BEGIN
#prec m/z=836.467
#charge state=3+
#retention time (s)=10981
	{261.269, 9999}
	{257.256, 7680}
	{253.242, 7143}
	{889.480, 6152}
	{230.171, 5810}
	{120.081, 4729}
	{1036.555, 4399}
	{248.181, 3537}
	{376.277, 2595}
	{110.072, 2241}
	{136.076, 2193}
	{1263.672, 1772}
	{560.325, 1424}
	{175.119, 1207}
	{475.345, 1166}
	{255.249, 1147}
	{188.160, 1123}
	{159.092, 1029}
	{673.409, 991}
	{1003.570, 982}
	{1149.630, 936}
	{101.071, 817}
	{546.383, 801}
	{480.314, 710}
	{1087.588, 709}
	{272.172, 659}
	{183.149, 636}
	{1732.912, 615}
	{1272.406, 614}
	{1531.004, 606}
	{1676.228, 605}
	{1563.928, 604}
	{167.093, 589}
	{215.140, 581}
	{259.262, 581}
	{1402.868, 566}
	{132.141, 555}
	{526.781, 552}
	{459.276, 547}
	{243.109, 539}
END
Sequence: [TMT6plex]-TQTLTDFINQINTNQAVK[TMT6plex]
Assignment confidence: 99%
PTMs: a TMT 6/10/11-plex tag on the N-terminus and a TMT 6/10/11-plex tag on K18
Formula: C104[13C]8H185N27[15N]2O35
Calculated mass: 2506.3797 Da
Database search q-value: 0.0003
Observed mass: 2506.379 Da
Residues whose order the peaks leave open: T1-Q2, T5-D6, Q10-I11, N12-Q15
Peak identities:
* 376.277 = y1
* 475.345 = y2
* 546.383 = y3
* 1003.570 = y7
* 459.276 = b2
* 560.325 = b3
* 673.409 = b4
* 889.480 = b6
* 1036.555 = b7
* 1149.630 = b8
* 1263.672 = b9
* 101.071 = Q immonium
* 120.081 = F immonium
* 230.171 = tag ion

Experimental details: Origin (species): Mytilus galloprovincialis. The protease used was trypsin. For these measurements the instrument was LTQ Orbitrap Elite.